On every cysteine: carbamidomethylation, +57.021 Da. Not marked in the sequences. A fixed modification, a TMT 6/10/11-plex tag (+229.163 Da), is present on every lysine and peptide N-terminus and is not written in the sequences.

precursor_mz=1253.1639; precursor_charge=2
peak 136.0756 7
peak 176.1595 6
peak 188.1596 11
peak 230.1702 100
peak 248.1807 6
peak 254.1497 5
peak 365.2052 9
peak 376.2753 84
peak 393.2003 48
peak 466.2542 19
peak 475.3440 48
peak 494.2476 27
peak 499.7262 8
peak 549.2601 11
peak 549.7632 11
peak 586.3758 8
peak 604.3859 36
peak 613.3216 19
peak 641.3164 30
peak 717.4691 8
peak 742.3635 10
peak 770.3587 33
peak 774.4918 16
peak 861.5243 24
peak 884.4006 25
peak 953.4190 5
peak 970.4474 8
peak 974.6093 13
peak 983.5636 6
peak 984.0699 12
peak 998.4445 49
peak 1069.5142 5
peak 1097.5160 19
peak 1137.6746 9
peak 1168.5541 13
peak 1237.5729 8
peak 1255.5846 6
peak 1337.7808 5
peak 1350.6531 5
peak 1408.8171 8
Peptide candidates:
1. M(+31.99)TFENNVASLYLSGIEVK - 90%
Modified residues: dioxidation on M1; Calculated monoisotopic mass: 2504.3238 Da; Backbone bonds with an ion: 17 of 17; Taxon: Mus musculus; Neutral mass: 2504.313 Da; Stretches of unproven order: none
Fragment annotation:
- intact tag, 230.1702
- y1, 376.2753
- b6, 998.4445
- b1, 393.2003
- y2, 475.3440
- y3, 604.3859
- b4, 770.3587
- b3, 641.3164
- b2, 494.2476
- b5, 884.4006
- y6, 861.5243
- b7, 1097.5160
- a2, 466.2542
- a3, 613.3216
- y5, 774.4918
- b8, 1168.5541
- y7, 974.6093
- a4, 742.3635
- y8, 1137.6746
- a1, 365.2052
- a6, 970.4474
- y4, 717.4691
- b9-H2O, 1237.5729
- y3-H2O, 586.3758
- y11, 1408.8171
- immonium Y, 136.0756
- b9, 1255.5846
- y10, 1337.7808
- a7, 1069.5142
- b10-H2O, 1350.6531

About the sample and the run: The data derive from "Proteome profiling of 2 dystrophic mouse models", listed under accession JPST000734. This sample is of Mus musculus origin. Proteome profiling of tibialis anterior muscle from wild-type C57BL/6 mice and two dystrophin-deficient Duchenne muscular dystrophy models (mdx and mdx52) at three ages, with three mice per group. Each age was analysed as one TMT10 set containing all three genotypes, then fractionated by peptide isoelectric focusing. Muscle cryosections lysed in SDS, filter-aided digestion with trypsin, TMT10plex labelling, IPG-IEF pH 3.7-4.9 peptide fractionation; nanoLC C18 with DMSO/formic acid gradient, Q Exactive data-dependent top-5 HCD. Sample details: strain: C57BL/6 background; material: tibialis anterior muscle; health: mixed: healthy and Duchenne muscular dystrophy models; multiplexed genotypes: wild type, mdx, mdx52 (3 mice each); fraction: IEF fraction 51. The peptides result from digestion with trypsin. Instrument and fragmentation method: Q Exactive, HCD.